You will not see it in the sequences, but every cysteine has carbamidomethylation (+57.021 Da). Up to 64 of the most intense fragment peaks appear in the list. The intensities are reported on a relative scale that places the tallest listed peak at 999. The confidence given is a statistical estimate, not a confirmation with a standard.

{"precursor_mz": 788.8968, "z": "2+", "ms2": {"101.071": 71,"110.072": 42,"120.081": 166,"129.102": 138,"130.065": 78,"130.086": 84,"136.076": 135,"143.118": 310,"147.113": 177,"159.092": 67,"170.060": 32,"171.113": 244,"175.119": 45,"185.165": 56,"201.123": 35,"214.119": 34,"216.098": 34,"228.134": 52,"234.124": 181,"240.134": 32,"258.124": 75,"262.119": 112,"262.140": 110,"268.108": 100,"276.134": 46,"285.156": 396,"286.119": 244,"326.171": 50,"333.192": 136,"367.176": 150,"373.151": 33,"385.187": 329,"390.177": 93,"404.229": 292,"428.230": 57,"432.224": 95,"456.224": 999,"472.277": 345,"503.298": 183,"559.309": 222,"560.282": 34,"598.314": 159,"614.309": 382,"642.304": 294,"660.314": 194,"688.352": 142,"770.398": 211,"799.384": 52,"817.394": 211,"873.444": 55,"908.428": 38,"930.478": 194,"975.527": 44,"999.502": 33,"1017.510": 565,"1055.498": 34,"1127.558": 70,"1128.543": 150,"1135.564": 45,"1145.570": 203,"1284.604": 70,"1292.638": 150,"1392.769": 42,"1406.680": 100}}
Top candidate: AVNFQSLEESPLDK
Certainty: 99%
Mods: none
Chemical formula: C69H109N17O25
Calculated mass: 1575.7781 Da
Matched intensity: 54%
Order not shown by the fragments: A1-V2, P11-L12
Fragment assignments: {"imm(Q)": 101.07, "imm(F)": 120.08, "y1-18": 129.10, "y1-17": 130.09, "a2": 143.12, "y1": 147.11, "b2": 171.11, "int. SL": 201.12, "int. VN": 214.12, "int. QS": 216.10, "int. NF-28": 234.12, "int. NF": 262.12, "y2": 262.14, "int. FQ": 276.13, "b3": 285.16, "int. PLD": 326.17, "int. NFQ": 390.18, "a4": 404.23, "b4": 432.22, "y4": 472.28, "y5": 559.31, "b5": 560.28, "y6": 688.35, "y7-18": 799.38, "y7": 817.39, "y8": 930.48, "y9-18": 999.50, "y9": 1017.51, "y10-18": 1127.56, "y10-17": 1128.54, "y10": 1145.57, "y11": 1292.64, "y12": 1406.68}

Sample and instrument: Material from Nicotiana benthamiana was analysed. The sample: material: leaf; extract: streptavidin-enriched biotinylated proteins; treatment: biotin labelling; method: Q Exactive HF, top7; pooled peak list. Protease used: trypsin. Fragments with a clear isotope pattern were recalculated as singly charged ions.